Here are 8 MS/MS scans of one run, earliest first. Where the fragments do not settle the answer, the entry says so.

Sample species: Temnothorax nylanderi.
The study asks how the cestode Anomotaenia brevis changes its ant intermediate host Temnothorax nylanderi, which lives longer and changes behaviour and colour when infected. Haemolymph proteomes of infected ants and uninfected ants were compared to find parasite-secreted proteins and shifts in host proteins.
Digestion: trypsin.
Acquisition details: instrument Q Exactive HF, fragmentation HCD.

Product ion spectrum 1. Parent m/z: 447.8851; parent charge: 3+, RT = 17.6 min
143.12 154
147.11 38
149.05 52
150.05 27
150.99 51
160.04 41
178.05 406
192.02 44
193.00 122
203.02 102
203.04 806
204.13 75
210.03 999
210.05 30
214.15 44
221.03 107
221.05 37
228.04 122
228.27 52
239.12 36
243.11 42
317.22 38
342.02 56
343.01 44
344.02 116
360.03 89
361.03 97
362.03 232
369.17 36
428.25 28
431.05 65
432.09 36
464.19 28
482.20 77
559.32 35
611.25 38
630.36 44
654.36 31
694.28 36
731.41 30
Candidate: HTNEETANQIGK
Certainty: highly likely, 90%
Close rivals: none close
Precursor error: +1.1 ppm
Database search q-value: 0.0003
Ions assigned:
ion	m/z
y1	147.11
y2	204.13
b2	239.12
y3	317.22
y4-17	428.25
b4-18	464.19
b4	482.20
y5	559.32
b5	611.25
y6	630.36
b6-18	694.28
y7	731.41

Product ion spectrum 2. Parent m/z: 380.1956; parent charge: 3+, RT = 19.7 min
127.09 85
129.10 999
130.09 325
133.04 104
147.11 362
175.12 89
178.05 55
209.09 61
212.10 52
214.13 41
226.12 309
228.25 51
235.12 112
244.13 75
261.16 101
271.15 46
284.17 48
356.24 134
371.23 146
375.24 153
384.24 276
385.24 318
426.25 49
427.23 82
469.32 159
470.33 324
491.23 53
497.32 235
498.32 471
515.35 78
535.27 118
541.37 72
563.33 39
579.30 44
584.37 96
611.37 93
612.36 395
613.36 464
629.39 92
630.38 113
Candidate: KQSM(+15.99)LC(+57.02)TVR
Certainty: highly likely, 90%
Close rivals: none close
Precursor error: +1.3 ppm
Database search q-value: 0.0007
Ions assigned:
ion	m/z
C(cam) immonium	133.04
y1	175.12
y3	375.24
b4-64	427.23
b4	491.23
y4	535.27

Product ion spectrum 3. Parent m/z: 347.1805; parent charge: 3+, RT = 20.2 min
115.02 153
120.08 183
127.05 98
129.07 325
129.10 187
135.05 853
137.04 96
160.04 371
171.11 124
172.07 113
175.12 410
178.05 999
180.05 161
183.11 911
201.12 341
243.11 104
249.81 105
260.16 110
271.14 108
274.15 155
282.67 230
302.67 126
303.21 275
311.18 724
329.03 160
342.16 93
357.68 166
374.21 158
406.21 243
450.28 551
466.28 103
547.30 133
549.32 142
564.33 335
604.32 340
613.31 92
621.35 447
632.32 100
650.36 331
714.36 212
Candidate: EVPTM(+15.99)YRK
Certainty: highly likely, 90%
Close rivals: none close
Precursor error: +2.7 ppm
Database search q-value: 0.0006
Ions assigned:
ion	m/z
y1-18	129.10
a2	201.12
y6^3	271.14
y2	303.21
y5^2	357.68
y6-64^2	374.21
y6^2	406.21
y3	466.28
y4-64	549.32
y4	613.31
y5-64	650.36
y5	714.36

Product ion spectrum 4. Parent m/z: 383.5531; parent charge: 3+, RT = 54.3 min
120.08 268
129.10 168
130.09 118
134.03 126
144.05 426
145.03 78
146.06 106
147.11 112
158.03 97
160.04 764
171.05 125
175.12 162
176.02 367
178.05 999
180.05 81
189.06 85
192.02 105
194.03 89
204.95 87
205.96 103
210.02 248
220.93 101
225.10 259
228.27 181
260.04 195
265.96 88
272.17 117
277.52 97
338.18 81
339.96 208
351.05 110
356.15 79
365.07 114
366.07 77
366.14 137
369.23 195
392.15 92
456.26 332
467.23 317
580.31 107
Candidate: SHLEIISPPR
Certainty: almost certain, 99%
Close rivals: none close
Precursor error: +2.2 ppm
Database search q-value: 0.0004
Ions assigned:
ion	m/z
y1	175.12
b2	225.10
y2	272.17
b3	338.18
y3	369.23
y4	456.26
b4	467.23
b5	580.31

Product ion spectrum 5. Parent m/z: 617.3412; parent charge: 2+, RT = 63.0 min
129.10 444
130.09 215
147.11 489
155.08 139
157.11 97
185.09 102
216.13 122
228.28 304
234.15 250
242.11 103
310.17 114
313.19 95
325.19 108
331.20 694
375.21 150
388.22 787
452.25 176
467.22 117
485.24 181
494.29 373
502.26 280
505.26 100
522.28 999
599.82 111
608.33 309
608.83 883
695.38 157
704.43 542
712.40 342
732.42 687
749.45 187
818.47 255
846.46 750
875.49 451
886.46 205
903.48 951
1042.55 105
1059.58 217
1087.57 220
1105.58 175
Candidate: RAFFPLNGPSK
Certainty: almost certain, 99%
Close rivals: none close
Precursor error: +1.0 ppm
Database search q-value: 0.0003
Ions assigned:
ion	m/z
y1-18	129.10
y1-17	130.09
y1	147.11
int(GP)	155.08
int(PS)	185.09
y2-18	216.13
y2	234.15
int(GPS)	242.11
b5^2	310.17
y3-18	313.19
int(PLN)	325.19
y3	331.20
b3	375.21
y4	388.22
b8^2	452.25
y5-17	485.24
a4	494.29
y5	502.26
b4-17	505.26
b4	522.28
prec-18^2	608.33
prec-17^2	608.83
y7-17	695.38
a6	704.43
y7	712.40
b6	732.42
a7	818.47
b7	846.46
a8	875.49
b8-17	886.46
b8	903.48
a10	1059.58
b10	1087.57

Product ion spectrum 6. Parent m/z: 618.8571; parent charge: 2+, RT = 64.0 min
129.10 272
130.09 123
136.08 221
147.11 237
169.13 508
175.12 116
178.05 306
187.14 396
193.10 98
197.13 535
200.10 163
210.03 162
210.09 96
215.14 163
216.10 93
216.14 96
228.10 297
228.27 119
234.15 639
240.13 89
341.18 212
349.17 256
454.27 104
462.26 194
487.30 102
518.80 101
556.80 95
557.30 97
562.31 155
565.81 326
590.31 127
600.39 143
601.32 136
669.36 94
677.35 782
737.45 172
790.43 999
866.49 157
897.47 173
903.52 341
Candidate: ISGIEHLIAQR
Certainty: highly likely, 90%
Close rivals: none close
Precursor error: +0.8 ppm
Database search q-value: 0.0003
Ions assigned:
ion	m/z
y1	175.12
b3-18	240.13
y4	487.30
y9^2	518.80
y10^2	562.31
y5	600.39
y6	737.45
y7	866.49

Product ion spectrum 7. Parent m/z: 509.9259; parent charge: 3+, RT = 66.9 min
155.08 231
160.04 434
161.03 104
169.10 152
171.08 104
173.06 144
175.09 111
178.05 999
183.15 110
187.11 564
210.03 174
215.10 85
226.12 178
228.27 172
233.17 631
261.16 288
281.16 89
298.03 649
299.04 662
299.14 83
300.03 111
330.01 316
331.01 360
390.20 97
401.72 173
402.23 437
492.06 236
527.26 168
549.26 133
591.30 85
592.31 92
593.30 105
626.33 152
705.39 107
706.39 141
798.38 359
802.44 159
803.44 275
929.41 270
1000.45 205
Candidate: IFLGPAMGDVHNEK
Certainty: almost certain, 99%
Close rivals: none close
Precursor error: +0.5 ppm
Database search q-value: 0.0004
Ions assigned:
ion	m/z
int(GPA)	226.12
a2	233.17
b2	261.16
y3	390.20
y4	527.26
y10^2	549.26
y5	626.33
y7	798.38
y8	929.41
y9	1000.45

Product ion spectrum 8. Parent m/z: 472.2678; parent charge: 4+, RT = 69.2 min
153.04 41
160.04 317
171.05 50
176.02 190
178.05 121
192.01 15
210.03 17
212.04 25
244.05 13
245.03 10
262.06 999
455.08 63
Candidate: KLDEEVAALHLNHLGVK
Certainty: about even, 60%
Close rivals: none close
Ions assigned: no ion series assigned